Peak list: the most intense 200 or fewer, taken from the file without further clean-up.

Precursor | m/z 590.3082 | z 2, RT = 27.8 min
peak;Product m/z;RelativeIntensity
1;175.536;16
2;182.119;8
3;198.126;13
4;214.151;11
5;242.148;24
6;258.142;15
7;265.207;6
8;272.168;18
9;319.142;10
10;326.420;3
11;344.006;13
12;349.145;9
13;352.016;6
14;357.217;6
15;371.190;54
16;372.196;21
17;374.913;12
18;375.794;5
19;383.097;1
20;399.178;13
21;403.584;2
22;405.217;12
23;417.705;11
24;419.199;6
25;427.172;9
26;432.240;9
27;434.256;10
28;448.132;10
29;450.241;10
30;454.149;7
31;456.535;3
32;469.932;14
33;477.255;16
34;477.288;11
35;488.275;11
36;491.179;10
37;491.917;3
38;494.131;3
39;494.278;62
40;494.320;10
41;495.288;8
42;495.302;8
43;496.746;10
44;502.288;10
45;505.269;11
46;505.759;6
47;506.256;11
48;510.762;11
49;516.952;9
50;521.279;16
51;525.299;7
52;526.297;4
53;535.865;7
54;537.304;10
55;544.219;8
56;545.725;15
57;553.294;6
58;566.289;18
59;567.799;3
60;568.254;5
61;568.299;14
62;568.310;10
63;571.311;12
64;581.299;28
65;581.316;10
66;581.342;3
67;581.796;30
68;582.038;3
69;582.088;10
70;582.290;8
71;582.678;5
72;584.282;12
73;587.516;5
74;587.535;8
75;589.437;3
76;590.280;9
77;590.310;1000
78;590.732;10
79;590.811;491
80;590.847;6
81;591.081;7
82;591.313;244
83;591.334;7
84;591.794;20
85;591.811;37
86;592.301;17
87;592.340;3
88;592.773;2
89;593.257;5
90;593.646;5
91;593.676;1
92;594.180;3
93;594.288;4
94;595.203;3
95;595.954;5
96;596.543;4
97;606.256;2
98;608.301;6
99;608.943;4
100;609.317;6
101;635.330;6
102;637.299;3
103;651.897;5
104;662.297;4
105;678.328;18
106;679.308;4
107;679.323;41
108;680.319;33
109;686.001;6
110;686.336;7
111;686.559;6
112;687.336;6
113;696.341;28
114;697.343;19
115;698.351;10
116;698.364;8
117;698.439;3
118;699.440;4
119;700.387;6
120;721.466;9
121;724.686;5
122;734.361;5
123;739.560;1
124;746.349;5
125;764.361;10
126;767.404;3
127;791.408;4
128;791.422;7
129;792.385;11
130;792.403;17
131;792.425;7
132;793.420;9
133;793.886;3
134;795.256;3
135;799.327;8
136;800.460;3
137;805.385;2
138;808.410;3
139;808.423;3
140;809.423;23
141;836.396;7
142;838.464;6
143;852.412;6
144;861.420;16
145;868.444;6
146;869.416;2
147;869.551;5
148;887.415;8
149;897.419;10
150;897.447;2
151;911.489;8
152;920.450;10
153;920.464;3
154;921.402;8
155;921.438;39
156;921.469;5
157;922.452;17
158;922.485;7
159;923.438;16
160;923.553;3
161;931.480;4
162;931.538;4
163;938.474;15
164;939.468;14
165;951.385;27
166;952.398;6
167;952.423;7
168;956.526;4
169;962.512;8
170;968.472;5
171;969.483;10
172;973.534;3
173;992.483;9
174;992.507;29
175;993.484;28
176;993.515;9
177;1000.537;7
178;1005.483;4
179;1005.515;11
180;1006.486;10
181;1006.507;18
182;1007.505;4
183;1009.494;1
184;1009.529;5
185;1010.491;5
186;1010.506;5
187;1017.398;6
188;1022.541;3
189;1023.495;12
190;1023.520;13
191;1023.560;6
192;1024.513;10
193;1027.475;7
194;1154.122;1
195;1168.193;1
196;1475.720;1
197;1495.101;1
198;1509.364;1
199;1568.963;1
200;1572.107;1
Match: (+57.02)-LAELSDYRR - 0.75
Ion assignments: 590.310 p^2, 590.811 p^2+i, 591.313 p^2+2i, 494.278 y3, 371.190 b3, 679.323 y5-NH3, 921.438 y7-NH3, 591.811 p^2+3i, 581.796 p-NH3^2, 581.299 p-H2O^2, 696.341 y5, 242.148 b2, 809.423 y6, 372.196 b3+i, 697.343 y5+i, 678.328 y5-H2O, 792.403 y6-NH3, 477.255 y3-NH3, 938.474 y7, 571.311 b5, 405.217 y6^2, 1005.515 b8, 698.351 y5+2i, 496.746 y8-NH3^2, 920.450 y7-H2O, 992.483 y8-NH3, 791.422 y6-H2O, 792.425 y6-H2O+i, 686.336 b6, 609.317 y4, 553.294 b5-H2O, 1009.494 y8

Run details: Organism: Homo sapiens. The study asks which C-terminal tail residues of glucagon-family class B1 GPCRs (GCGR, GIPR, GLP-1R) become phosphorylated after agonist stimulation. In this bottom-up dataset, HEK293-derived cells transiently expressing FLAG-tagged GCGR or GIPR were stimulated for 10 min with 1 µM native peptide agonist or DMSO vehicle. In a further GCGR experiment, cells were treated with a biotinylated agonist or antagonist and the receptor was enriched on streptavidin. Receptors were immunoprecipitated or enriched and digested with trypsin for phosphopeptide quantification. The sample: strain: FreeStyle 293-F; material: cells; treatment: GIP (1-42); dose: 1 µM; time: 10 min. Proteins were digested with trypsin.